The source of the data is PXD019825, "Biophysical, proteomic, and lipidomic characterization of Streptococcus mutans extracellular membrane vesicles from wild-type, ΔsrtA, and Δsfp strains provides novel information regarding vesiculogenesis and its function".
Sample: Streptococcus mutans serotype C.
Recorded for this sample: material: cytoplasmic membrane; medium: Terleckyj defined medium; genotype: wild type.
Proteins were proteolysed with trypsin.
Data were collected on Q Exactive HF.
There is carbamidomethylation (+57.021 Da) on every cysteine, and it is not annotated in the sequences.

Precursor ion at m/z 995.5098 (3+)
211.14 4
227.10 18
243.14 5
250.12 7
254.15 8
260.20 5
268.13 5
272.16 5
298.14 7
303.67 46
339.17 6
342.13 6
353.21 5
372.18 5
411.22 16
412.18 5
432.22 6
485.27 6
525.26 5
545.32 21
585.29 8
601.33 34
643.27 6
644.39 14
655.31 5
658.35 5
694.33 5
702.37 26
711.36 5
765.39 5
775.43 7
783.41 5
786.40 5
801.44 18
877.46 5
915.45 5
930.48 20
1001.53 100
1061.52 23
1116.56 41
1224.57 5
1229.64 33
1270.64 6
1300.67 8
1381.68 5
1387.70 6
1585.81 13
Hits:
  ALSVNPEAILFDEPTSALDPEMVGEVLK, probability 99%
PTMs: none | Molecular formula: C133H214N30O45S | Calculated monoisotopic mass: 2983.5100 Da | Cleavages seen: 14 of 27 | Protein: Amino acid ABC transporter ATP-binding protein (IGS65_006615, A0AAX1K0U5) | Order not shown by the fragments: A1-S3, V4-N5, P6-E7, A8-F11, D12-E13, P14-T15, P20-E21, G24-V26, L27-K28
What each peak is:
mz,ion
1001.53,y9
1116.56,y10
1229.64,y11
545.32,y5
227.10,internal PE
411.22,internal PEAI
644.39,y6
1585.81,y15
254.15,b3-H2O
1300.67,y12
585.29,internal PTSALD
298.14,internal PEA
775.43,y7
643.27,internal PEMVGE
1387.70,y13
342.13,internal DEP
485.27,b5
1381.68,b13-H2O
765.39,b8-NH3
915.45,y17^2+
260.20,y2
711.36,b7
694.33,b7-NH3
412.18,internal NPEA
272.16,b3
353.21,b4-H2O
Likely co-fragmented peptide: ILTLEESLEFLNDDEYMEVTPESIR (3+, m/z 995.81): y5 601.33, y7 801.44, y8 930.48, y9 1061.52